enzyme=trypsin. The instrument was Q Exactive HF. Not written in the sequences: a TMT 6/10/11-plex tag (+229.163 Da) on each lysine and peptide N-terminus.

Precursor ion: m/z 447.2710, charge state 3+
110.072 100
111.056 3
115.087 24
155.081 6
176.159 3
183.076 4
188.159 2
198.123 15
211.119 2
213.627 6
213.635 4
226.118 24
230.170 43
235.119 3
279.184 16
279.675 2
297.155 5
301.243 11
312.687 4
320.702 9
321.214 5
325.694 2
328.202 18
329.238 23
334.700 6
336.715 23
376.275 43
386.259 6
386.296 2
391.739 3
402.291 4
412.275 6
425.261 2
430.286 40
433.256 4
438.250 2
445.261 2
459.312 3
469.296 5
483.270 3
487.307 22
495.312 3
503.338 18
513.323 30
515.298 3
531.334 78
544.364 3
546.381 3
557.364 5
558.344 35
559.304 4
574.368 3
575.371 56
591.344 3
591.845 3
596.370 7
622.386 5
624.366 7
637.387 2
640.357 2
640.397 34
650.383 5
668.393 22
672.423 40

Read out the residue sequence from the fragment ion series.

Precursor neutral mass is 1338.791 Da (m/z 447.2710, charge state 3+).

Reading from the C-terminal end, the y series starts at water plus a proton (19.018):
y1 376.275: +357.257 = K(+229.16)
y3 575.371: +199.096 = a gap consistent with A + Q
y4 672.423: +97.052 = P
Mass difference, last y ion to MH+: 667.38 = a gap of unknown composition

b series, read from the N-terminus, beginning at a proton (1.007):
b1 329.238: +328.231 = V with the terminal +229.16
b2 430.286: +101.048 = T
b3 531.334: +101.048 = T
b4 668.393: +137.059 = H

Putting the steps together: VTTHP(199.096 Da)K. This is not a full sequence.

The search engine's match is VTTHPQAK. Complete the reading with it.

The gap of 199.096 is QA, calculated 199.096.
The whole peptide comes to 1338.803 Da, against 1338.791 measured.

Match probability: 99%
Ion assignments: 110.07 [Imm-H] | 198.12 [PQ-CO internal] | 226.12 [PQ internal] | 230.17 [whole tag] | 235.12 [HP internal] | 279.68 [y3-NH3(2+)] | 297.16 [PQA internal] | 301.24 [a1] | 325.69 [b4-H2O(2+)] | 328.20 [y4-NH3(2+)] | 329.24 [b1] | 334.70 [b4(2+)] | 336.72 [y4(2+)] | 376.28 [y1] | 402.29 [a2] | 412.28 [b2-H2O] | 430.29 [b2] | 438.25 [b6-H2O(2+)] | 503.34 [a3] | 513.32 [b3-H2O] | 531.33 [b3] | 557.36 [y3-H2O] | 558.34 [y3-NH3] | 575.37 [y3] | 640.40 [a4] | 650.38 [b4-H2O] | 668.39 [b4] | 672.42 [y4]